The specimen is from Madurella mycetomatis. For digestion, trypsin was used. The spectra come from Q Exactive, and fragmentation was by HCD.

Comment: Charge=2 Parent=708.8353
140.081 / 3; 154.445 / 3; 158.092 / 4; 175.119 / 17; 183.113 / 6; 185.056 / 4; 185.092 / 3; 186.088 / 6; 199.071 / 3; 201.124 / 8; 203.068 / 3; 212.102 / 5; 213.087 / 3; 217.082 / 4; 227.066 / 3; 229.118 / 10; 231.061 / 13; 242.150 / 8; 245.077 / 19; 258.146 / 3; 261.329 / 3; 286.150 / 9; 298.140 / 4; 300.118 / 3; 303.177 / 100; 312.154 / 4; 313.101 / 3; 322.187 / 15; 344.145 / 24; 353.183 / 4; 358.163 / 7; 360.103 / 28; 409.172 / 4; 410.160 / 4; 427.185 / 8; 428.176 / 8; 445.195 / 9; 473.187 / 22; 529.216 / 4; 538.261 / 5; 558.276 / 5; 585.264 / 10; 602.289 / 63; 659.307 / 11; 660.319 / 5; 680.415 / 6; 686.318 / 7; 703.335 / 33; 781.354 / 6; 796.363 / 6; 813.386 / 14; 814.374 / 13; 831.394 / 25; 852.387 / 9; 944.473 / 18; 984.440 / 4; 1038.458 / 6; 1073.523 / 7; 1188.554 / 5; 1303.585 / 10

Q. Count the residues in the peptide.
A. A total of 12 residues.

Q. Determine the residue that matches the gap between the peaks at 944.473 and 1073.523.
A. Peak-to-peak difference 129.050; matches glutamate (E), residue mass 129.043.

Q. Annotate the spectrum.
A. 158.092 y1-NH3, 175.119 y1, 185.056 SD-H2O internal, 185.092 PS internal, 201.124 a2, 203.068 SD internal, 217.082 DE-CO internal, 227.066 DE-H2O internal, 229.118 b2, 231.061 DD internal, 242.150 LQ internal, 245.077 DE internal, 286.150 y2-NH3, 300.118 PSD internal, 303.177 y2, 344.145 b3, 358.163 DEL internal, 360.103 DDE internal, 428.176 PSDQ internal, 445.195 a4, 473.187 b4, 585.264 y5-NH3, 602.289 y5, 703.335 y6, 813.386 y7-H2O, 814.374 y7-NH3, 831.394 y7, 944.473 y8, 1073.523 y9, 1188.554 y10, 1303.585 y11

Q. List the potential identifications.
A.
- IDDELQTPSDQR, 99%

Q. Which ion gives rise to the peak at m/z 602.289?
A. m/z 602.289 is y5: the last 5 residues (PSDQR), charge 1+.

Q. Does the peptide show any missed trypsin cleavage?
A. Missed sites: 0.